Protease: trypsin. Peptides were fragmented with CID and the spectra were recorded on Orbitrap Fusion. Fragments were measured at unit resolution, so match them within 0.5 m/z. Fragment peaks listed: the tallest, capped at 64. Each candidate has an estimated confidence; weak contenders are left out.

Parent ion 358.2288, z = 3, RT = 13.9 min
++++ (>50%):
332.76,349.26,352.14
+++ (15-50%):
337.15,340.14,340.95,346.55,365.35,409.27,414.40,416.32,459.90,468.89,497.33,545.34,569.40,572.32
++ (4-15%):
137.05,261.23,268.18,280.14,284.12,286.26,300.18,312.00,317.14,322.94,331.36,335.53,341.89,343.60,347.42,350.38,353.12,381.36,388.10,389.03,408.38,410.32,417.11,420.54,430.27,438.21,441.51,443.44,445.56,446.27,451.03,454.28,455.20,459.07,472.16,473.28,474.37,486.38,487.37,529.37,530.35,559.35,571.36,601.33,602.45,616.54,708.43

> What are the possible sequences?
R(+10.01)LEYK(+8.01)PIK(+8.01)
Posterior probability: 0.99

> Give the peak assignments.
268.18: y2, 280.14: b2, 332.76: y5^2, 352.14: parent-H2O^3, 365.35: y3, 381.36: a3, 409.27: b3, 410.32: b3 isotope, 459.90: b7^2, 572.32: b4, 708.43: b5

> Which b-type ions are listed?
b2, b3, b4, b5 and b7.